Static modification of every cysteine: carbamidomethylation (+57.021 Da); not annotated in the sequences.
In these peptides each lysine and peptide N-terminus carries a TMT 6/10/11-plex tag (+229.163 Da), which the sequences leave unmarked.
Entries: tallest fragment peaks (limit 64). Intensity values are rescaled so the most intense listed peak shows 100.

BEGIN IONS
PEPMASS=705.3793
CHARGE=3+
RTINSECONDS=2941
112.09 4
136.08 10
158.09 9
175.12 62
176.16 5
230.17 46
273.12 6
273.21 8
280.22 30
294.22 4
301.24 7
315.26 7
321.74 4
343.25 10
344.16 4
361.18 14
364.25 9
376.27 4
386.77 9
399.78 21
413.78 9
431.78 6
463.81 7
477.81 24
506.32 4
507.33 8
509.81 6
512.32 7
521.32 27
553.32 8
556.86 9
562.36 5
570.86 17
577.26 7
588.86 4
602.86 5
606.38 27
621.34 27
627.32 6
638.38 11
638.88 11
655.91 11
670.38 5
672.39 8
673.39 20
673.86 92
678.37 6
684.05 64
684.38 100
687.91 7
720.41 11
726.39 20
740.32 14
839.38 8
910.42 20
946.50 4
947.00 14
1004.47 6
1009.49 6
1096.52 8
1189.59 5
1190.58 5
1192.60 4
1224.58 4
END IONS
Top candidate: KM[Oxidation]GVQSVAVYSEADR
Estimated confidence: 99%
Close rivals: none close
Formula: C85[13C]8H154N22[15N]2O29S; Theoretical neutral mass: 2113.1243 Da; Matched intensity: 46%; Cleavages seen: 10 of 14; From protein: Methylcrotonoyl-CoA carboxylase subunit alpha, mitochondrial (Mccc1, Q99MR8); Residues: 66-80; Organism: Mus musculus; Precursor neutral mass: 2113.116 Da; Residues the ladder does not order: M2-V4, S11-E12, A13-D14
Ion assignments:
175.12 y1
361.18 y3
577.26 y5
740.32 y6
839.38 y7
910.42 y8
1009.49 y9
1096.52 y10
1224.58 y11
294.22 b1^2+
509.81 b5^2+
553.32 b6^2+
602.86 b7^2+
638.38 b8^2+
687.91 b9^2+
158.09 y1-NH3
273.12 y2-NH3
344.16 y3-NH3
684.05 p-CH4SO^3+
112.09 Imm-R-NH3
136.08 Imm-Y
230.17 intact tag
638.88 b8^2+ 13C
684.38 p-CH4SO^3+ 13C

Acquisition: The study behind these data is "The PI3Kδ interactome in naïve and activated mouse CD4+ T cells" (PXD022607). Organism(s): Mus musculus. Sample conditions: material: CD4+ T cell blasts; extract: streptavidin affinity purification; mixed: p110δ-AviTag vs control pull-down, unstimulated vs TCR-stimulated. Protein cleavage by trypsin. Instrument and fragmentation method: Q Exactive Plus, HCD.